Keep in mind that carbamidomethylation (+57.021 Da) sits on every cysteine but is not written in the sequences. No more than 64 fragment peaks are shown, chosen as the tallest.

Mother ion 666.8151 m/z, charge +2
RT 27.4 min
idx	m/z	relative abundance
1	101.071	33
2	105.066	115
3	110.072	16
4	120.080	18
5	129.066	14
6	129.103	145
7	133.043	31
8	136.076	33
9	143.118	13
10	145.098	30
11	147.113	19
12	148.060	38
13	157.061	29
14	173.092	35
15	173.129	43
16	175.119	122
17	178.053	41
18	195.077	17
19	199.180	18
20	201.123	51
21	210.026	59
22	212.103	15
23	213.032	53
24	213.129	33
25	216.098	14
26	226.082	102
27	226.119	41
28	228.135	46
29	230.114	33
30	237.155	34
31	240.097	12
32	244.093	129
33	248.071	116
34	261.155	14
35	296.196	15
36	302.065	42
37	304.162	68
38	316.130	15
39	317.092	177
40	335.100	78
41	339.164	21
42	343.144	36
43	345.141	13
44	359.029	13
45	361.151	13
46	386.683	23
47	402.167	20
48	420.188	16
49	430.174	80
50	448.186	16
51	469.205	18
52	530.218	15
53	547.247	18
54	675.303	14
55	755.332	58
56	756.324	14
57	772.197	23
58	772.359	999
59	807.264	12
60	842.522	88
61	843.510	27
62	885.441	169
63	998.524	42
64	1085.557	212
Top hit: SCSLLPQNEER [confident, 99%]
Theoretical neutral mass: 1331.6140 Da; Bond coverage: 8 of 10; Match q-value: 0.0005; Protein's organism: Mus musculus; Order taken from the database: S1-C2, N8-E9
Peak labels: y1 175.119, y2 304.162, y4 547.247, y5 675.303, y6 772.359, y6²⁺ 386.683, y7 885.441, y8 998.524, y9 1085.557, b2 248.071, b3 335.100, b4 448.186, y4-NH3 530.218, y6-NH3 755.332, b3-H2O 317.092, b4-H2O 430.174, a4 420.188, int. SL-CO 173.129, int. SL 201.123, int. NE-CO 216.098, int. NE-H2O 226.082, int. PQ 226.119, int. NE 244.093, int. CSL-H2O 343.144, int. CSL 361.151, int. PQNE 469.205, Q immonium 101.071, C(cam) immonium 133.043

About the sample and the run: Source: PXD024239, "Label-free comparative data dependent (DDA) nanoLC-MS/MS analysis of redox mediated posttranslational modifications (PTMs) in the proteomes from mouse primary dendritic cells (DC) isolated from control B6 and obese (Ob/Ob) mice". The sample was taken from Mus musculus. The protease used was trypsin. Mass spectrometer: Q Exactive HF.